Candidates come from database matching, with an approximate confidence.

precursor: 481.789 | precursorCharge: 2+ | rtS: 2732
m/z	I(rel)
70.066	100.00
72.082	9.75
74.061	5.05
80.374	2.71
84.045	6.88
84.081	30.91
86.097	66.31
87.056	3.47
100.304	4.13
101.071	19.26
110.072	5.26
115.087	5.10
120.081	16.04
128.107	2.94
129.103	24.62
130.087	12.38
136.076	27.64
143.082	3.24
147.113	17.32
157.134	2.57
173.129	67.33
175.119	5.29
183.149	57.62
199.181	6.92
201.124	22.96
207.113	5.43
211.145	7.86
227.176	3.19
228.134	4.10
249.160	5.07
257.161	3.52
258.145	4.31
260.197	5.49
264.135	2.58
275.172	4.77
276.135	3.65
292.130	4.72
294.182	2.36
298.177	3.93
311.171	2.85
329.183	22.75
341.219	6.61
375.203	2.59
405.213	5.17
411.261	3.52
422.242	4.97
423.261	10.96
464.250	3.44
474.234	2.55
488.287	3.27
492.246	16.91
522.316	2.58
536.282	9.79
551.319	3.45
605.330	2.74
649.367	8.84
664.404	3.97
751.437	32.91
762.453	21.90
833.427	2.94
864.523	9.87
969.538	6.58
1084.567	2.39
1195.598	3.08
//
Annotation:
ion	m/z
y1	147.11
y2	275.17
y3	422.24
y4	536.28
y5	649.37
y6	762.45
b2	201.12
y1-H2O	129.10
y1-NH3	130.09
y2-H2O	257.16
y2-NH3	258.15
y3-NH3	405.21
a1	74.06
a2	173.13
int LLN	341.22
int LNF	375.20
int LLNF	488.29
imm(V)	72.08
imm(Q-NH3)	84.05
imm(K-NH3)	84.08
imm(L/I)	86.10
imm(N)	87.06
imm(Q)	101.07
imm(F)	120.08
Interpretation: TVLLNFQK
Probability: 99%
Molecular formula: C45H75N11O12 | Explained intensity: 48% | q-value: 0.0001 | Measured neutral mass: 961.563 Da | Order taken from the database: T1-V2

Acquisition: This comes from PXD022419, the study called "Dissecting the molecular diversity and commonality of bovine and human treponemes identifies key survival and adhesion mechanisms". Experimental condition: organism: Treponema phagedenis; material: cell pellet. Enzyme: trypsin. Recorded on Q Exactive.